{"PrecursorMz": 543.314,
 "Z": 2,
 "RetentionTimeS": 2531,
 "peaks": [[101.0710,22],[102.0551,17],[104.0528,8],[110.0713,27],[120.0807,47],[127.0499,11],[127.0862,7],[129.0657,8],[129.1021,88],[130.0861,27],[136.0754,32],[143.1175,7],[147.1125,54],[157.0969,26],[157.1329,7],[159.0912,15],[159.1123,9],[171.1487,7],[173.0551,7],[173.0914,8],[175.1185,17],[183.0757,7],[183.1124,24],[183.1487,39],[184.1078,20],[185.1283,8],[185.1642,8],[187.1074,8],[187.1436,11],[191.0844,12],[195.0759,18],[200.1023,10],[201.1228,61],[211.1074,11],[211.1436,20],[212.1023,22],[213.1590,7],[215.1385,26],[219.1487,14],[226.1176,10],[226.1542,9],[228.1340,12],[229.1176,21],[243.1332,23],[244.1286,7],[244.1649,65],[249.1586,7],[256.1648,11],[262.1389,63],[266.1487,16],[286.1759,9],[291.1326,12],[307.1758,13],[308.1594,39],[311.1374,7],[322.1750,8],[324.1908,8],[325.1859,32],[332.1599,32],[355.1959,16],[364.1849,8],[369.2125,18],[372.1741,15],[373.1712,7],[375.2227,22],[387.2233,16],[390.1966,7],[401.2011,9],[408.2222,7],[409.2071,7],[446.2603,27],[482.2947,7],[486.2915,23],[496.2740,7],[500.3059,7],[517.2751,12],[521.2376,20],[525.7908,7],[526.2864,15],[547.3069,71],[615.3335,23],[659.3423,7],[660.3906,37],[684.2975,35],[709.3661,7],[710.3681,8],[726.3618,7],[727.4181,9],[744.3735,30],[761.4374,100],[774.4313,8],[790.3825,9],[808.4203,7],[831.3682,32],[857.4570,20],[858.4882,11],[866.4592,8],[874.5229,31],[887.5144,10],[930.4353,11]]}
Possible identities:
1) NPITLTAIDK (confidence 0.99)
Mods: none
Molecular formula: C48H84N12O16
Theoretical neutral mass: 1084.6128 Da
Explained intensity: 39%
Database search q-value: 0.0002
Source protein: Uncharacterized protein LOC116292758 (LOC116292758, A0A6P8HTF7)
Measured neutral mass: 1084.613 Da
Stretches of unproven order: none
Fragment matches:
- y1+, 147.1125
- y2+, 262.1389
- y3+, 375.2227
- y4+, 446.2603
- y5+, 547.3069
- y6+, 660.3906
- y7+, 761.4374
- y8+, 874.5229
- y9++, 486.2915
- b2+, 212.1023
- b3+, 325.1859
- y1-H2O+, 129.1021
- y1-NH3+, 130.0861
- y2-H2O+, 244.1286
- b2-NH3+, 195.0759
- b3-H2O+, 307.1758
- b3-NH3+, 308.1594
- b4-H2O+, 408.2222
- b4-NH3+, 409.2071
- a2+, 184.1078
- LTA internal, 286.1759
- TLTA internal, 387.2233
- TAID internal, 401.2011

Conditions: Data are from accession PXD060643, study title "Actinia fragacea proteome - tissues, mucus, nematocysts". This sample is of Actinia fragacea origin. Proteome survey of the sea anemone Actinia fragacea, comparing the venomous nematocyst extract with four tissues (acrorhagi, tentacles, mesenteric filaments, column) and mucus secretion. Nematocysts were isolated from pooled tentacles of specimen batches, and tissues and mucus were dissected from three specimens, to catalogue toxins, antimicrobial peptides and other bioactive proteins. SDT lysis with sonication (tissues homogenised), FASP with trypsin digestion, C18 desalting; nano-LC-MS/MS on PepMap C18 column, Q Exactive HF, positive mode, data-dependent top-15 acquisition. Experimental condition: material: nematocysts; extract: SDT buffer protein extract, trypsin digest. The proteins underwent trypsin digestion. Instrument: Q Exactive HF.